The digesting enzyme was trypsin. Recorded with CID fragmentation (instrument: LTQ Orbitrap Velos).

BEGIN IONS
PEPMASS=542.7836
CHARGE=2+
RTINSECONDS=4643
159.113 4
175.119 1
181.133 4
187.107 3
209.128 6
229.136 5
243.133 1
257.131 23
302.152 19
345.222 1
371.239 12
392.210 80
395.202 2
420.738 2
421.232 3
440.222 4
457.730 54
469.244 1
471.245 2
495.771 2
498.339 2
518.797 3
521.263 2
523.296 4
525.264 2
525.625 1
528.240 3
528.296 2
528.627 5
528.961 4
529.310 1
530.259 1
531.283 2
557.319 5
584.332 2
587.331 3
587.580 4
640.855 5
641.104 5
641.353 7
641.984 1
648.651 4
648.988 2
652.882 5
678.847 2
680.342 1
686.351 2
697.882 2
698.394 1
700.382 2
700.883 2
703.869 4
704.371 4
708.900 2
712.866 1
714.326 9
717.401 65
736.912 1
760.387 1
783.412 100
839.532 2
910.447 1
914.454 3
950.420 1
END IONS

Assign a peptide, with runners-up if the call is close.
  GLMPEWPVR, probability 99%

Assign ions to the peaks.
y(1) at 175.119, y(3) at 371.239, y(4) at 557.319, y(6) at 783.412, y(6)^2 at 392.210, y(7) at 914.454, y(7)^2 at 457.730, b(3) at 302.152, b(6) at 714.326, b(8) at 910.447